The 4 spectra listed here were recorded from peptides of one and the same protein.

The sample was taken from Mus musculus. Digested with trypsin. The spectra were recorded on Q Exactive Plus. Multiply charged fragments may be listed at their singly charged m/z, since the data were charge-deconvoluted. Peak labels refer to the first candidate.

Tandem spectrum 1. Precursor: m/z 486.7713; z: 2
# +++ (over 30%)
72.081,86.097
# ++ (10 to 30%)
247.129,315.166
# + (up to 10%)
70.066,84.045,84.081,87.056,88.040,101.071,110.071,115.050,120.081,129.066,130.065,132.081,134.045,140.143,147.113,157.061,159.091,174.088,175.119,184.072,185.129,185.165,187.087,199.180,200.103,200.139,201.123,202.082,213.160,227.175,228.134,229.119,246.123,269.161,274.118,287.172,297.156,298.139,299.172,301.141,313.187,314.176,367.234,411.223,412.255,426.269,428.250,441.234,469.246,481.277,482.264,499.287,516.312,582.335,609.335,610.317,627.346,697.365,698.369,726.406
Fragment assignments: imm(V) = 72.081; imm(Q-NH3) = 84.045; imm(L/I) = 86.097; a1 = 87.056; imm(D) = 88.040; imm(Q) = 101.071; y1 = 134.045; a2 = 174.088; b2-H2O = 184.072; LA internal = 185.129; VL-CO internal = 185.165; IL-CO internal = 199.180; AQ internal = 200.103; QV-CO internal = 200.139; SI internal = 201.123; b2 = 202.082; VL internal = 213.160; IL internal = 227.175; QV internal = 228.134; y2-H2O = 229.119; y2 = 247.129; a3 = 287.172; b3-H2O = 297.156; b3-NH3 = 298.139; AQV internal = 299.172; LAQ internal = 313.187; b3 = 315.166; b4-NH3 = 411.223; LAQV internal = 412.255; ILAQ internal = 426.269; b4 = 428.250; b5-H2O = 481.277; b5-NH3 = 482.264; b5 = 499.287; b6-H2O = 609.335; b6-NH3 = 610.317; b6 = 627.346
Plausible peptides:
1. NSILAQVLD | 99%

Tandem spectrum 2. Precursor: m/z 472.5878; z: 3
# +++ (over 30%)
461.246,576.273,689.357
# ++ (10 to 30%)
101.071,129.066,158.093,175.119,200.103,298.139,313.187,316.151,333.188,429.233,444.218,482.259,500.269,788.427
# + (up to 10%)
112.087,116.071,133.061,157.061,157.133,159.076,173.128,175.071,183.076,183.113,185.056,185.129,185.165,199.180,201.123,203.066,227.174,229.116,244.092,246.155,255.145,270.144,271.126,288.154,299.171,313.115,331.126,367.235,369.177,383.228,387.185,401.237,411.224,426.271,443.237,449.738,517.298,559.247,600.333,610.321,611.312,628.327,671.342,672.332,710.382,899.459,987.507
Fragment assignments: imm(Q) = 101.071; imm(R-NH3) = 112.087; LA-CO internal = 157.133; y1-NH3 = 158.093; SA internal = 159.076; SI-CO internal = 173.128; a2 = 175.071; y1 = 175.119; SI-H2O internal = 183.113; b2-H2O = 185.056; LA internal = 185.129; IL-CO internal = 199.180; AQ internal = 200.103; SI internal = 201.123; b2 = 203.066; IL internal = 227.174; LD internal = 229.116; DQ internal = 244.092; y2 = 246.155; a3 = 288.154; b3-H2O = 298.139; AQV internal = 299.171; DQS-H2O internal = 313.115; LAQ internal = 313.187; b3 = 316.151; DQS internal = 331.126; y3 = 333.188; a4 = 401.237; b4-H2O = 411.224; ILAQ internal = 426.271; b4 = 429.233; y4-H2O = 443.237; y4-NH3 = 444.218; y8-H2O 2+ = 449.738; y4 = 461.246; b5-H2O = 482.259; b5 = 500.269; y5-NH3 = 559.247; y5 = 576.273; a6 = 600.333; b6-H2O = 610.321; b6 = 628.327; y6-H2O = 671.342; y6-NH3 = 672.332; y6 = 689.357; y7 = 788.427; y8-NH3 = 899.459
Plausible peptides:
1. N[Deamidated]SILAQVLDQSAR | 99%

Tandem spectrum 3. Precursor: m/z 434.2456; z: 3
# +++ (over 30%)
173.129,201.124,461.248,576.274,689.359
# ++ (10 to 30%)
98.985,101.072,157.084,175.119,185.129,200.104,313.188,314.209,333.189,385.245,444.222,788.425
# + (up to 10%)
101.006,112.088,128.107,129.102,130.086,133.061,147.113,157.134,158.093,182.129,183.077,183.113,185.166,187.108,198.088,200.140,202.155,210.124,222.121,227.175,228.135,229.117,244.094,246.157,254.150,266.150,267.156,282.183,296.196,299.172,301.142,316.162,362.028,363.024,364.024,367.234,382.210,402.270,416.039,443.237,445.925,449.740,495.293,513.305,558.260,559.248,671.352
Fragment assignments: imm(Q) = 101.072; imm(R-NH3) = 112.088; LA-CO internal = 157.134; y1-NH3 = 158.093; a2 = 173.129; y1 = 175.119; b2-H2O = 183.113; LA internal = 185.129; AQ internal = 200.104; QV-CO internal = 200.140; b2 = 201.124; y4-H2O 2+ = 222.121; IL internal = 227.175; QV internal = 228.135; LD internal = 229.117; DQ internal = 244.094; y2 = 246.157; b3-H2O = 296.196; AQV internal = 299.172; LAQ internal = 313.188; b3 = 314.209; y3-NH3 = 316.162; y3 = 333.189; b4-H2O = 367.234; b4 = 385.245; y4-H2O = 443.237; y4-NH3 = 444.222; y8-H2O 2+ = 449.740; y4 = 461.248; b5-H2O = 495.293; b5 = 513.305; y5-H2O = 558.260; y5-NH3 = 559.248; y5 = 576.274; y6-H2O = 671.352; y6 = 689.359; y7 = 788.425
Plausible peptides:
1. SILAQVLDQSAR | 99%

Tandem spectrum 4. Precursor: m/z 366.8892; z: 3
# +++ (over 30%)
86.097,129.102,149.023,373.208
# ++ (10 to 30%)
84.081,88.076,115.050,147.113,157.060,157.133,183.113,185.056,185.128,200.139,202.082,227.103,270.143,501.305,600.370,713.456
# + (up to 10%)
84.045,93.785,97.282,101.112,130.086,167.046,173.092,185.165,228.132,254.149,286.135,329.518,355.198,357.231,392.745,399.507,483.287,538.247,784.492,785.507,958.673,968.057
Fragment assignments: imm(E-H2O) = 84.045; imm(K-NH3) = 84.081; imm(L/I) = 86.097; y1-H2O = 129.102; y1-NH3 = 130.086; y1 = 147.113; LA-CO internal = 157.133; b2-NH3 = 185.056; LA internal = 185.128; NL-CO internal = 200.139; b2 = 202.082; PE internal = 227.103; NL internal = 228.132; y3-H2O = 355.198; y6 2+ = 357.231; y3 = 373.208; y4-H2O = 483.287; y4 = 501.305; y5 = 600.370; y6 = 713.456; y7 = 784.492
Plausible peptides:
1. SNLALVKPEK | 99%

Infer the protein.
Programmed cell death protein 5 (Pdcd5, P56812).

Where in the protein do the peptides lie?
NSILAQVLD (41-49), NSILAQVLDQSAR (41-53), SILAQVLDQSAR (42-53), SNLALVKPEK (57-66).

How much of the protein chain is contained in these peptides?
Sequence coverage is 18% (23 of 126 residues).